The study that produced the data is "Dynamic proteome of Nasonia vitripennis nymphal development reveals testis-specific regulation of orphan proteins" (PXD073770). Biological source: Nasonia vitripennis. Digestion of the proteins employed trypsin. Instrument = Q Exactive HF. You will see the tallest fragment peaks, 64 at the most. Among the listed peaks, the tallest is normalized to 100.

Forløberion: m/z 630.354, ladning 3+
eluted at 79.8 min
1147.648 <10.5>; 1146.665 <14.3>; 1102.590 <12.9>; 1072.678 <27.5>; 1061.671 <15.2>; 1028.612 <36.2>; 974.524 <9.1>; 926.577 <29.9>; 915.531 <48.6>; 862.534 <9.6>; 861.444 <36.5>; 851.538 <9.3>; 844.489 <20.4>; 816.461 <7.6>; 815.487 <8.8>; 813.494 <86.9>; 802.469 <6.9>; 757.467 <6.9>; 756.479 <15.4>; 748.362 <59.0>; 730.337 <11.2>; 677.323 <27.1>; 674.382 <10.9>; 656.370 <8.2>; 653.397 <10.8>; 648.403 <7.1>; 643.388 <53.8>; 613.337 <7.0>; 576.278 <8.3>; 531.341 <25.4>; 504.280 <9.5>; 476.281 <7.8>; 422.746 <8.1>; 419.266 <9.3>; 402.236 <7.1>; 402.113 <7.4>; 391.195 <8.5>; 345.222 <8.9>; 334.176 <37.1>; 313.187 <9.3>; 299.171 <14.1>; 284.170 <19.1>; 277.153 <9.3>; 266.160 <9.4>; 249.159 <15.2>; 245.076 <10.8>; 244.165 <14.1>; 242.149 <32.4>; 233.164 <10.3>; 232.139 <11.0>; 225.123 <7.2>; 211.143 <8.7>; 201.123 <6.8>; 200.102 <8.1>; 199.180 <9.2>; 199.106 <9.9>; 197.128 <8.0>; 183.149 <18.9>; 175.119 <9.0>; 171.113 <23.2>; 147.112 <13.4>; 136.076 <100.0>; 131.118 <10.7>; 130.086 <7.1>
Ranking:
1. KLSPFTLGALIATYEHK (prob. 99%)
Mods: none
Chemical formula: C89H141N21O24
Share of listed intensity explained: 42%
Backbone bonds with an ion: 10 of 16
Protein match: Glucose-6-phosphate isomerase (100115189, A0A7M6UW58)
Neutral mass: 1888.040 Da
Matched peaks: 147.112 -> y1; 284.170 -> y2; 576.278 -> y4; 677.323 -> y5; 748.362 -> y6; 861.444 -> y7; 974.524 -> y8; 1102.590 -> y10; 674.382 -> b6; 844.489 -> b8; 422.746 -> b8++; 915.531 -> b9; 1028.612 -> b10; 130.086 -> y1-NH3; 266.160 -> y2-H2O; 656.370 -> b6-H2O; 648.403 -> b13-H2O++; 242.149 -> int. LGA; 136.076 -> Y immonium
Apparently also in the isolation window: IGYLGIGQIIGR [z=2] - 171.113 -> b2; 175.119 -> y1; 232.139 -> y2; 334.176 -> b3; 345.222 -> y3; 504.280 -> b5; 643.388 -> y6; 813.494 -> y8; 926.577 -> y9; 1146.665 -> y11